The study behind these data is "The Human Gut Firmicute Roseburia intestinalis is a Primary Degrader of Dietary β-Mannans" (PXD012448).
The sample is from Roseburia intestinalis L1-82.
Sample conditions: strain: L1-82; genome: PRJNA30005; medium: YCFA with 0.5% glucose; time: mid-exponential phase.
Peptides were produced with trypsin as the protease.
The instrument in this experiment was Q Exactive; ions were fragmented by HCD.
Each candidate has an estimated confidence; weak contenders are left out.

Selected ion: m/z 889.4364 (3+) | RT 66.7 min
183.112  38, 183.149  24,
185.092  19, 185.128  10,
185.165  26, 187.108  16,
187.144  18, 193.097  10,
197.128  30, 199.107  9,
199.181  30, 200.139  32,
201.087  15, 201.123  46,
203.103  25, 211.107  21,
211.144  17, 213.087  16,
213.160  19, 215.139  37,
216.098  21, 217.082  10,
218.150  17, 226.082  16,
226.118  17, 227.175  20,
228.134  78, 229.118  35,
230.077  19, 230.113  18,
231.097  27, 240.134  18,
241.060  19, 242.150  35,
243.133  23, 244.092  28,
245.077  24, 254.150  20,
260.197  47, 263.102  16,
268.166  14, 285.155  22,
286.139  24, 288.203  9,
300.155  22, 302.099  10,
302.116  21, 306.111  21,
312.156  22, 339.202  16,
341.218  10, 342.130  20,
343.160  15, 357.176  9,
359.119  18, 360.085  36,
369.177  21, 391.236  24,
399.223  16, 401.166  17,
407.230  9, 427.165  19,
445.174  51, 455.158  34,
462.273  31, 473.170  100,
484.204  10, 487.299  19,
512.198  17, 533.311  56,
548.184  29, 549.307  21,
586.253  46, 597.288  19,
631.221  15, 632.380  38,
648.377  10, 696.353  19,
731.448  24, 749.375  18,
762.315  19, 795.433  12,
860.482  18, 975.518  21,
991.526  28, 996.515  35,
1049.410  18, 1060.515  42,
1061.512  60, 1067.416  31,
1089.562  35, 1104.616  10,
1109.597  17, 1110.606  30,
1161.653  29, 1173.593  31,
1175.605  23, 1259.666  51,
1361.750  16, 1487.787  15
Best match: ASM[Oxidation]PGMM[Oxidation]DTILNLGLNDEVVAAMIK
Reliability: tentative
Alternative assignments: ASM[Oxidation]PGM[Oxidation]MDTILNLGLNDEVVAAMIK (doubtful); ASMPGM[Oxidation]M[Oxidation]DTILNLGLNDEVVAAMIK (doubtful)
The peaks do not settle the modification site.
Precursor neutral mass: 2665.287 Da
Peak identities (top candidate): 260.197 y2 | 306.111 b3 | 391.236 y3 | 462.273 y4 | 533.311 y5 | 632.380 y6 | 731.448 y7 | 975.518 y9 | 1049.410 b10-H2O | 1067.416 b10 | 1089.562 y10 | 1259.666 y12